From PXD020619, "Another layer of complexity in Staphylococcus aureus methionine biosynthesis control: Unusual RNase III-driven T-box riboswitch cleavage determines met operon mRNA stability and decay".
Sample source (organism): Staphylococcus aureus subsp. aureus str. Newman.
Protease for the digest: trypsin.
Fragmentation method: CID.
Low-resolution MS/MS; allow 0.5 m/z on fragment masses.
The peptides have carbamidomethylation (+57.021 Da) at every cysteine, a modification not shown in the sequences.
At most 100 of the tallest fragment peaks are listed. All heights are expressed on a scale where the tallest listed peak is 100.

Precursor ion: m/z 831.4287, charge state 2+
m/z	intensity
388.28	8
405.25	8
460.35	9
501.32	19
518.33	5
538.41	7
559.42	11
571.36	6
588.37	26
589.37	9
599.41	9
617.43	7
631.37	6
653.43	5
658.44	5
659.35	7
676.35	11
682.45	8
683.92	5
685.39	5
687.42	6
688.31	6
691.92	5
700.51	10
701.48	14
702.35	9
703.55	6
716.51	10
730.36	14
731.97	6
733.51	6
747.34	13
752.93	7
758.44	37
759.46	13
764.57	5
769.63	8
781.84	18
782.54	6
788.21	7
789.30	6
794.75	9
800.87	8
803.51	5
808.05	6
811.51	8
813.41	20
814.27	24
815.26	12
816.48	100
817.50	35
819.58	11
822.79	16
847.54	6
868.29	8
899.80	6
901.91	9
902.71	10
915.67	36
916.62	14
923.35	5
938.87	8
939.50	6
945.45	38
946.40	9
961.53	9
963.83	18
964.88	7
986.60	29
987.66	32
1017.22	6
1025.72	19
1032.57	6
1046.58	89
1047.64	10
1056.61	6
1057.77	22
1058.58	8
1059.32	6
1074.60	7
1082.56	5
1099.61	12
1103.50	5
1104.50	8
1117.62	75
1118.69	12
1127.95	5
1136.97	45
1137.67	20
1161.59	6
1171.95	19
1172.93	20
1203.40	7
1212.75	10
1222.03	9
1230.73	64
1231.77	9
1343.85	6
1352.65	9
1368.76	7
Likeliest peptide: VDFENAAVDLSLNVR
Estimated probability: 99%
Precursor error: +0.5 ppm; Share of listed intensity explained: 28%; Measured neutral mass: 1660.843 Da
Labelled peaks:
388.28	y3
501.32	y4
588.37	y5
701.48	y6
816.48	y7
915.67	y8
986.60	y9
1057.77	y10
676.35	b6
747.34	b7
961.53	b9
1074.60	b10
1161.59	b11
571.36	y5-NH3
658.44	b6-H2O
659.35	b6-NH3
730.36	b7-NH3
1056.61	b10-H2O
589.37	y5 iso1
817.50	y7 iso1
916.62	y8 iso1
1058.58	y10 iso1